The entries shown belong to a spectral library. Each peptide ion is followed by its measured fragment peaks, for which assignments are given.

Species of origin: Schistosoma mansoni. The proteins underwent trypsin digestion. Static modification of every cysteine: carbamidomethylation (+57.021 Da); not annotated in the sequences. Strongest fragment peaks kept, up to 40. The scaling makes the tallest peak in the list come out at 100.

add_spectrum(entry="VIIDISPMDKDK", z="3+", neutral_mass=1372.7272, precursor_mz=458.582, mz=np.array([101.071, 102.055, 110.071, 120.081, 129.102, 130.086, 136.076, 141.102, 145.097, 147.113, 173.128, 175.119, 183.113, 185.165, 199.119, 199.180, 201.123, 213.160, 229.118, 310.176, 344.128, 344.157, 359.240, 371.240, 390.235, 472.222, 474.250, 505.263, 524.270, 572.352, 587.333, 635.299, 644.408, 687.378, 733.356, 757.492, 820.387, 844.523, 933.465, 1048.495]), ab=np.array([10, 16, 11, 20, 86, 19, 33, 11, 11, 28, 16, 21, 13, 73, 11, 14, 100, 17, 32, 15, 10, 21, 13, 26, 9, 9, 29, 10, 11, 27, 30, 12, 15, 57, 61, 10, 72, 10, 8, 26]), label=["", "", "", "", "y1-H2O", "y1-NH3", "", "", "", "y1", "", "", "", "a2", "", "", "", "b2", "", "", "int PMD", "", "", "", "y3", "int PMDK", "", "y4", "", "", "", "", "", "", "y6", "", "y7", "", "y8", "y9"])
ID confidence: near certain

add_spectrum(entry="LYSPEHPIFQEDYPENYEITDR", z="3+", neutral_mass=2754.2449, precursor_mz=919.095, mz=np.array([199.106, 227.103, 249.160, 251.103, 277.155, 341.146, 364.163, 391.193, 392.749, 451.194, 504.277, 633.321, 725.352, 727.342, 730.340, 796.383, 822.408, 910.424, 937.474, 979.469, 1022.455, 1039.464, 1050.439, 1065.496, 1084.544, 1093.492, 1100.499, 1119.501, 1136.520, 1180.519, 1299.586, 1301.574, 1343.594, 1414.607, 1456.672, 1543.657, 1544.640, 1570.989, 1619.732, 2027.922]), ab=np.array([7, 9, 22, 3, 10, 6, 3, 6, 3, 6, 11, 12, 6, 7, 5, 13, 2, 29, 5, 2, 2, 21, 2, 2, 5, 7, 2, 5, 100, 9, 15, 2, 3, 11, 20, 4, 2, 17, 12, 4]), label=["int PE-CO", "int PE", "a2", "int YS", "b2", "int PEN", "int PEH", "y3", "", "int SPEH", "y4", "y5", "", "b6", "int PIFQED", "y6", "", "y7", "b8", "", "", "y8", "", "", "b9", "", "", "y9-NH3", "y9", "", "y10", "", "", "y11", "b12", "y12", "", "", "b13", ""])
ID confidence: very likely

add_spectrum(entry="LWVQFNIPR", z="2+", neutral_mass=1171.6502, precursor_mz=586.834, mz=np.array([84.045, 84.081, 86.097, 101.071, 110.071, 120.081, 129.102, 130.086, 136.076, 141.102, 147.113, 149.023, 159.092, 169.134, 175.119, 183.149, 187.087, 197.128, 201.123, 211.144, 228.134, 229.117, 231.097, 244.092, 251.150, 255.145, 272.174, 300.170, 324.227, 398.217, 434.225, 547.309, 583.418, 646.368, 743.432, 757.402, 762.434, 774.427, 819.472, 873.493]), ab=np.array([8, 13, 100, 8, 34, 24, 16, 9, 58, 45, 14, 7, 16, 16, 18, 9, 13, 17, 55, 12, 8, 11, 9, 10, 15, 12, 41, 26, 11, 26, 12, 14, 11, 28, 20, 7, 8, 34, 12, 57]), label=["imm Q-NH3", "", "imm L/I", "imm Q", "", "imm F", "", "", "", "", "", "", "imm W", "", "y1", "int IP-CO", "", "", "", "int IP", "int VQ", "", "", "", "", "y2-NH3", "y2", "b2", "", "", "", "", "", "y5", "", "y6-NH3", "", "y6", "", "y7"])
ID confidence: near certain

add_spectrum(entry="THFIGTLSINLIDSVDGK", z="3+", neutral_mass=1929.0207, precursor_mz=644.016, mz=np.array([136.075, 147.112, 159.092, 159.113, 175.119, 183.113, 185.165, 201.123, 204.134, 228.135, 239.114, 244.094, 319.162, 386.183, 398.046, 398.076, 482.225, 499.268, 505.261, 580.318, 594.304, 620.289, 639.328, 657.337, 733.373, 752.413, 762.395, 787.474, 832.295, 839.449, 842.348, 843.362, 846.458, 857.450, 875.487, 876.478, 956.437, 960.495, 1592.153, 1592.426]), ab=np.array([19, 15, 12, 13, 14, 13, 14, 20, 47, 19, 43, 14, 54, 39, 16, 36, 12, 12, 18, 17, 47, 80, 13, 31, 100, 12, 25, 20, 12, 81, 12, 14, 17, 23, 15, 15, 16, 21, 56, 90]), label=["", "y1", "", "", "", "int LS-H2O", "", "int LS", "y2", "int IN", "b2", "", "y3", "b3", "", "", "", "b4", "y5", "", "", "y6", "b6-H2O", "b6", "y7", "b7-H2O", "", "", "", "b8-H2O", "", "", "y8", "b8", "", "", "", "y9", "", ""])
ID confidence: near certain

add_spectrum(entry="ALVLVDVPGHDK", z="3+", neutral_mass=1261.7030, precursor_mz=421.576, mz=np.array([110.072, 120.081, 129.103, 136.076, 142.123, 157.134, 161.092, 175.119, 185.129, 185.165, 187.145, 197.129, 199.108, 199.597, 210.026, 213.160, 215.140, 253.094, 284.198, 292.141, 310.114, 313.187, 328.187, 399.200, 407.167, 425.178, 427.256, 456.222, 526.279, 535.265, 553.273, 652.343, 656.388, 657.391, 672.406, 757.432, 758.438, 767.368, 854.490, 866.437]), ab=np.array([17, 15, 15, 8, 7, 58, 5, 24, 31, 49, 9, 5, 6, 5, 20, 26, 6, 6, 10, 9, 6, 5, 12, 7, 17, 10, 4, 11, 11, 10, 100, 15, 5, 10, 7, 5, 15, 27, 8, 22]), label=["imm H", "", "y1-H2O", "", "", "a2", "", "", "b2", "int LV-CO", "", "int VP", "", "", "", "int LV", "", "int HD", "b3", "int PGH", "int GHD", "", "int LVD", "y3", "int PGHD", "", "int VLVD", "y4", "", "y5-H2O", "y5", "y6", "", "", "", "", "", "y7", "", "y8"])
ID confidence: near certain